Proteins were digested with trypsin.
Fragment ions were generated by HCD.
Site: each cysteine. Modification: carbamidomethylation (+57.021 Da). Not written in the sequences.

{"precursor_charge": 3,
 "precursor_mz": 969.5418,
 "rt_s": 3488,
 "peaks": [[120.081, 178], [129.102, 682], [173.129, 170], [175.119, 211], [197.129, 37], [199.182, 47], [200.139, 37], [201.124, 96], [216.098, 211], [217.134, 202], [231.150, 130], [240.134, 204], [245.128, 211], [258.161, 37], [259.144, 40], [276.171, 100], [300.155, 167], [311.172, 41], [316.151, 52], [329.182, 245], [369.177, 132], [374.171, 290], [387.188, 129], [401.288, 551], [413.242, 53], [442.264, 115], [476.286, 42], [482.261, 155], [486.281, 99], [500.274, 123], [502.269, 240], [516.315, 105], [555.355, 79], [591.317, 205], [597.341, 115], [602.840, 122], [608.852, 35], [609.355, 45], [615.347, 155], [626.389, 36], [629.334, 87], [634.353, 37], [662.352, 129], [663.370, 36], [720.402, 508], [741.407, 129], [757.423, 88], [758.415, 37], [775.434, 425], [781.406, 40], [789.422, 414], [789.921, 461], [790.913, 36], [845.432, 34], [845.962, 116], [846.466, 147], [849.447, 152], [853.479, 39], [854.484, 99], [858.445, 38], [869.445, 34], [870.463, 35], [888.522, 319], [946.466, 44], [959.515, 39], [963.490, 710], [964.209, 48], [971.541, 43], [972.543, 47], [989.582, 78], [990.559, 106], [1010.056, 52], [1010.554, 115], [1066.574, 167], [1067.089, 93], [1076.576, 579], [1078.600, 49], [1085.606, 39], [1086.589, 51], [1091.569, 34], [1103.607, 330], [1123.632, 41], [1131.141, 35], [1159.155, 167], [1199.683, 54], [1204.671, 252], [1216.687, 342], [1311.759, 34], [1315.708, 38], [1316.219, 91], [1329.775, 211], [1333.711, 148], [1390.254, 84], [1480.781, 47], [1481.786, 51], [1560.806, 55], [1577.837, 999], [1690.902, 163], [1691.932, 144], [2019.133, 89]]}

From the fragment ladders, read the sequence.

Charge 3+ and m/z 969.5418 put the neutral mass of the precursor at 2905.604 Da.

From the C-terminus, the y series, with water plus one proton (19.018) as its origin:
y1 175.119: +156.101 = R
y3 401.288: +226.169 = possibly L/I + L/I
y4 516.315: +115.027 = D
y6 720.402: +204.087 = perhaps F + G (order unknown)
y7 849.447: +129.045 = E
y8 963.490: +114.043 = N
y9 1076.576: +113.086 = L/I
y10 1204.671: +128.095 = K
y11 1333.711: +129.040 = E
y12 1480.781: +147.070 = F
y13 1577.837: +97.056 = P
y14 1690.902: +113.065 = L/I
From: last y ion; to: whole peptide (MH+); difference: 1215.71 = a stretch that the mass alone does not identify

b-ion series, N-terminus onward, starting at 1.007 (a proton):
b2 276.171: +275.164 = perhaps F + K (order unknown)
b4 476.286: +200.115 = perhaps L/I + S, or T + V (order unknown)
b5 591.317: +115.031 = D
b6 662.352: +71.035 = A
b7 775.434: +113.082 = L/I
b8 888.522: +113.088 = L/I
b10 1103.607: +215.085 = perhaps N + T, or Q + S (order unknown)
b11 1216.687: +113.080 = L/I
b12 1329.775: +113.088 = L/I

These singly charged ions give only part of the sequence: [gap 275.164][gap 200.115]DALL[gap 215.085]LLPFEKLNE[gap 204.087]D[gap 226.169]R. L is written for L/I.

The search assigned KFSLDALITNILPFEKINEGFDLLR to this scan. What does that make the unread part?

The gap of 275.164 is KF, calculated 275.163.
The gap of 200.115 is SL, calculated 200.116.
The gap of 215.085 is TN, calculated 215.091.
The gap of 204.087 is GF, calculated 204.090.
The gap of 226.169 is LL, calculated 226.168.
The whole peptide comes to 2905.595 Da, against 2905.604 measured.

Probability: 99%
Ion assignments:
y1	175.119
y3	401.288
y4	516.315
y6	720.402
y7	849.447
y8	963.490
y9	1076.576
y10	1204.671
y10 2+	602.840
y11	1333.711
y12	1480.781
y13	1577.837
y13 2+	789.422
y14	1690.902
y14 2+	845.962
y16 2+	959.515
y17 2+	1010.056
y23 2+	1316.219
b2	276.171
b4	476.286
b5	591.317
b6	662.352
b7	775.434
b8	888.522
b10	1103.607
b11	1216.687
b11 2+	608.852
b12	1329.775
y8-NH3	946.466
y11-H2O	1315.708
y13-NH3	1560.806
b2-H2O	258.161
b2-NH3	259.144
b7-H2O	757.423
b7-NH3	758.415
b9-NH3	972.543
b9-H2O 2+	486.281
b10-H2O	1085.606
b10-NH3	1086.589
b11-NH3	1199.683
b12-H2O	1311.759
a6	634.353
int SL-CO	173.129
int SL	201.124
int TN	216.098
int PF-CO	217.134
int PF	245.128
int LDA	300.155
int ITN-H2O	311.172
int SLD	316.151
int ITN	329.182
int PFE	374.171
int SLDA	387.188
int LDAL	413.242
int LITN	442.264
int PFEK	502.269
int PFEKI	615.347
F immonium	120.081
b11 2+ isotope	609.355
y13 2+ isotope	789.921
y14 2+ isotope	846.466
y17 2+ isotope	1010.554
y12 isotope	1481.786